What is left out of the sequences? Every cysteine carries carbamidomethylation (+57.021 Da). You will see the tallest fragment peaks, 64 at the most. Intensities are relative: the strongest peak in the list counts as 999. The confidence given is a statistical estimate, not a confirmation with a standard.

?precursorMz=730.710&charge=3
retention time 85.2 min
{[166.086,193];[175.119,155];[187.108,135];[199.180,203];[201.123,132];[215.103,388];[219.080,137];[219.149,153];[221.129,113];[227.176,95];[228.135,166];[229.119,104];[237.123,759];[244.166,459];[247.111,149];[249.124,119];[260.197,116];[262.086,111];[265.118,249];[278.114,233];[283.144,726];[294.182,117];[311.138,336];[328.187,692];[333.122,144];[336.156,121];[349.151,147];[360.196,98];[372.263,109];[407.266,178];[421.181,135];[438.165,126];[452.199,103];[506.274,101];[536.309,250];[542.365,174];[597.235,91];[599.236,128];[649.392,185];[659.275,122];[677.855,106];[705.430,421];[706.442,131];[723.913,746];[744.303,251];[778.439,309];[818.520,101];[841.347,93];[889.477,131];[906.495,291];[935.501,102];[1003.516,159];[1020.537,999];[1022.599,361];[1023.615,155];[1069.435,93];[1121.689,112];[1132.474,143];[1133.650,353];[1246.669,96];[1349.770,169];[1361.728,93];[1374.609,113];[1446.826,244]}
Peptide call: TYAM(ox)NFPPMVGFIYGLKPK, probability 0.99
Share of listed intensity explained: 35% | Bonds covered: 12 of 18 | Protein match: Rieske (2Fe-2S) domain-containing protein (Esi_0120_0020, D7FIF7) | Taxon: Ectocarpus siliculosus | Observed mass: 2189.108 Da
Assigned peaks:
| m/z | ion |
|---|---|
| 237.123 | a2 |
| 244.166 | y2 |
| 247.111 | b2-H2O |
| 265.118 | b2 |
| 333.122 | int. AM(ox)N |
| 336.156 | b3 |
| 372.263 | y3 |
| 542.365 | y5 |
| 597.235 | b5 |
| 705.430 | y6 |
| 723.913 | y13^2 |
| 744.303 | b6 |
| 818.520 | y7 |
| 841.347 | b7 |
| 1022.599 | y9 |
| 1069.435 | b9 |
| 1121.689 | y10 |
| 1349.770 | y12 |
| 1446.826 | y13 |
Likely interfering peptide: VDLLNQEIEFLK [z=2] - b2 215.103, y2 260.197, b3 328.187, y3 407.266, y4 536.309, y5 649.392, y6 778.439, y7 906.495, y8 1020.537, y11 1361.728

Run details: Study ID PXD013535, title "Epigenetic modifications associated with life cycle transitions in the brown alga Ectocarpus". Biological source: Ectocarpus siliculosus. Conditions of this sample: strain: Ec32; material: histones from isolated nuclei; extract: acid-extracted histones, SDS-PAGE gel band, protease digest. Protease: trypsin. Mass spectrometer: Q Exactive HF-X. Fragmentation method: HCD.